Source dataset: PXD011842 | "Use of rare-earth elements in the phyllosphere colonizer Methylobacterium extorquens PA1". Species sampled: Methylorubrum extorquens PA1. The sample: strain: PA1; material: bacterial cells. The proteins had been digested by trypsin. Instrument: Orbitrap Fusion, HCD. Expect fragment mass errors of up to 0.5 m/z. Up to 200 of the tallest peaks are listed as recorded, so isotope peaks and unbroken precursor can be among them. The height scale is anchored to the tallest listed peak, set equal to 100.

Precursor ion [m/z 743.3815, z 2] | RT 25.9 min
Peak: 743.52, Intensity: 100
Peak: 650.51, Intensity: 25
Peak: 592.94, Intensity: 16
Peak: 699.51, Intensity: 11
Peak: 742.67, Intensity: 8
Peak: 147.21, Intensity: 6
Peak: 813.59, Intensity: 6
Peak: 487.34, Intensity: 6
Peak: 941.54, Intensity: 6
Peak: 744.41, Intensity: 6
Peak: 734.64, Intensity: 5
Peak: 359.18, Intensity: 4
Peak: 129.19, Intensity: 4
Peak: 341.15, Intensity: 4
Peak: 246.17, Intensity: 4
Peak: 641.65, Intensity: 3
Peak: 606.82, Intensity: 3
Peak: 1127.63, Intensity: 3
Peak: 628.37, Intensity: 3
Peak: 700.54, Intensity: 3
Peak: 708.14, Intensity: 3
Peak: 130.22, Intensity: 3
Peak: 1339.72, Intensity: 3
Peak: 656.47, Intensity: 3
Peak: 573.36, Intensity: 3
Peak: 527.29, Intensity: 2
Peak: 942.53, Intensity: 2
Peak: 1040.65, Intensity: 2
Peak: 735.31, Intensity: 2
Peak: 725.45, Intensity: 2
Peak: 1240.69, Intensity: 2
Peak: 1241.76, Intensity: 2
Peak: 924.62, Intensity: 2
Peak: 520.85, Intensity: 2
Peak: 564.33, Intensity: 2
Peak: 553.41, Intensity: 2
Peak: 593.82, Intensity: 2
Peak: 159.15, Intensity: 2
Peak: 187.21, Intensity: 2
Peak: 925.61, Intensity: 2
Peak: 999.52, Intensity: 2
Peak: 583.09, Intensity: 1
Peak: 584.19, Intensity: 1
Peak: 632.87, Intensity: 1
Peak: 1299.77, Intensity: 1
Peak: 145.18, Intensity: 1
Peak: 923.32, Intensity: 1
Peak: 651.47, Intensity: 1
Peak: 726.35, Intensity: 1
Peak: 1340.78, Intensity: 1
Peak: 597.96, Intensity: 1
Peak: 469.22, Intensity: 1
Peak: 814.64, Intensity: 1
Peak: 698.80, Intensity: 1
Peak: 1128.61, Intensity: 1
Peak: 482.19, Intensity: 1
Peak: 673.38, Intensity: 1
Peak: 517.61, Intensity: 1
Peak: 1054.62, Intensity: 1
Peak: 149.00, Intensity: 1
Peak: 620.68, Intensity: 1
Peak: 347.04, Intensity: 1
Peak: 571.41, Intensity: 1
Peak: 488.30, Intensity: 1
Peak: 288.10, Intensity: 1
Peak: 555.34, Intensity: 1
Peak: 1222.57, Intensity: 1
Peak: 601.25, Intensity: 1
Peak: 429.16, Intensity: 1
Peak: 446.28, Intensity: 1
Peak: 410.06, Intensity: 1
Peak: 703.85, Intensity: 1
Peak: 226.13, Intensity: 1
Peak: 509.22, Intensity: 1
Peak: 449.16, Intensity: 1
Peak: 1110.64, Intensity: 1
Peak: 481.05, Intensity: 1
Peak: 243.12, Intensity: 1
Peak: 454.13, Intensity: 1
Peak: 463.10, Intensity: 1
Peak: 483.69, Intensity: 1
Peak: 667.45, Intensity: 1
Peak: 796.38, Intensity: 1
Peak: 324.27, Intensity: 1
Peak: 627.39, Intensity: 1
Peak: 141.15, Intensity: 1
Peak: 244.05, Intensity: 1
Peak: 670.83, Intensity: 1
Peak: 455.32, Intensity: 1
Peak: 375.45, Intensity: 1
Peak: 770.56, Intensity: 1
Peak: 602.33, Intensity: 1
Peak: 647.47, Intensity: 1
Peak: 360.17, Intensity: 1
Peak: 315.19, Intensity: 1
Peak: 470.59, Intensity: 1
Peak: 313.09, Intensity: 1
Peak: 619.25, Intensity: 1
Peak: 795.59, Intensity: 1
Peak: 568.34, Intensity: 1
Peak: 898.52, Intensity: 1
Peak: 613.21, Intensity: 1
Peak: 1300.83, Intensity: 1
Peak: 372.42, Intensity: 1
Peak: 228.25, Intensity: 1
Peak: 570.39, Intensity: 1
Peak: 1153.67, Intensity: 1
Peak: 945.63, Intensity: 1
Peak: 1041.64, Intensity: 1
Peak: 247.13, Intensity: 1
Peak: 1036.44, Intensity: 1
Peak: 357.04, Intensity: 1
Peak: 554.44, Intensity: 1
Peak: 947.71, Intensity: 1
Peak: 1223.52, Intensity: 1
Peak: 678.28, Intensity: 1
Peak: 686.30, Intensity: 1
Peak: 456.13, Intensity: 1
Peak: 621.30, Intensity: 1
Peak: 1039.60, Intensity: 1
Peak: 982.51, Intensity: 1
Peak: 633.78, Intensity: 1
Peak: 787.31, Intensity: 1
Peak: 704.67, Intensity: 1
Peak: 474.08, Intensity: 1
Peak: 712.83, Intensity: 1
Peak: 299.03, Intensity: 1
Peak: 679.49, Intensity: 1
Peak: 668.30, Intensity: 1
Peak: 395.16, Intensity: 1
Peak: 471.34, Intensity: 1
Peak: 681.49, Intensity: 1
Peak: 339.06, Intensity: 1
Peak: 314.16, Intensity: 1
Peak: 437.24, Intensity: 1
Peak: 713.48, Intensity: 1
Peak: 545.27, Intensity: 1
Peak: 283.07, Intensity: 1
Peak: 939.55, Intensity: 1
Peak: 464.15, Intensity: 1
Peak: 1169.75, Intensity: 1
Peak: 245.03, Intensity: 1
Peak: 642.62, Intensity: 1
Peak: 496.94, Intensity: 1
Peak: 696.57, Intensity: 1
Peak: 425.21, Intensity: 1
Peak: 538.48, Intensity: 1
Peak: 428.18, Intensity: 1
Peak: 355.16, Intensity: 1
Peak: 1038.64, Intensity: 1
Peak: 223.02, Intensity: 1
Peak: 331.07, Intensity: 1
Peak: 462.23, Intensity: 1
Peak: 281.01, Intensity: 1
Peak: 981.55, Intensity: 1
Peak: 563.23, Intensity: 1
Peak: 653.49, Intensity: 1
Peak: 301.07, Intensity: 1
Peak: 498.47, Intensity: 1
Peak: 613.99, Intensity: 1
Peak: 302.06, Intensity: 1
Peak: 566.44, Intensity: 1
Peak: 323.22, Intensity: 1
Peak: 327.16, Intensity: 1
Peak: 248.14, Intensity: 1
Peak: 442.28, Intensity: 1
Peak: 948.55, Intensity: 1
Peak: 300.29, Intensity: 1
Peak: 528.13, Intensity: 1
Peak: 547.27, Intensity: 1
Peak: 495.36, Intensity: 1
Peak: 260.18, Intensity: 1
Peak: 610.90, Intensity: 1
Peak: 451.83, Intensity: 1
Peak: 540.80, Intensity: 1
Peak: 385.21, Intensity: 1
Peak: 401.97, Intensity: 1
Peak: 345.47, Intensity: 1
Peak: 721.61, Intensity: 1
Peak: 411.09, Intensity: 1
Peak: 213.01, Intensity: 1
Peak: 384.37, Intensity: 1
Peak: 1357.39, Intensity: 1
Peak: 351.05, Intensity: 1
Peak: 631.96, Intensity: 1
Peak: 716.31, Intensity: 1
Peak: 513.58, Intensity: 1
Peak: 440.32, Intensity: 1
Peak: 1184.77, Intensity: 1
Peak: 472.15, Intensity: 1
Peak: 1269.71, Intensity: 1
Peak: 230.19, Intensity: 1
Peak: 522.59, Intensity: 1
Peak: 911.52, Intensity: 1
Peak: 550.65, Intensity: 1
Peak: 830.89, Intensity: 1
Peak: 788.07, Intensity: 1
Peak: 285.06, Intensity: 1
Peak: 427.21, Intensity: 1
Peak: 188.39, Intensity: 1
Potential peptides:
1. ADN(deam)GSVQNPDKIVK - 0.98
Modifications: deamidation on N3
Formula: C62H104N18O24
Theoretical neutral mass: 1484.7471 Da
Intensity explained: 35%
Cleavages seen: 10 of 13
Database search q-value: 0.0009
Observed mass: 1484.748 Da
Ion assignments: 650.51 is y12²⁺; 592.94 is y11²⁺; 699.51 is y6; 147.21 is y1; 813.59 is y7; 487.34 is y4; 941.54 is y8; 734.64 is prec-H2O²⁺; 129.19 is y1-H2O; 341.15 is b4-H2O; 246.17 is y2; 641.65 is y12-H2O²⁺; 700.54 is y6+i; 708.14 is y13²⁺; 1339.72 is b13; 527.29 is b6-H2O; 942.53 is y8+i; 1040.65 is y9; 735.31 is prec-NH3²⁺; 1240.69 is b12; 924.62 is y8-NH3; 159.15 is a2; 187.21 is b2; 999.52 is b10; 1299.77 is y12; 1340.78 is b13+i; 814.64 is y7+i; 673.38 is b7; 488.30 is y4+i; 429.16 is b5-NH3; 446.28 is b5; 1300.83 is y12+i; 1041.64 is y9+i; 982.51 is b10-NH3; 787.31 is b8; 545.27 is b6; 428.18 is b5-H2O; 528.13 is b6-H2O+i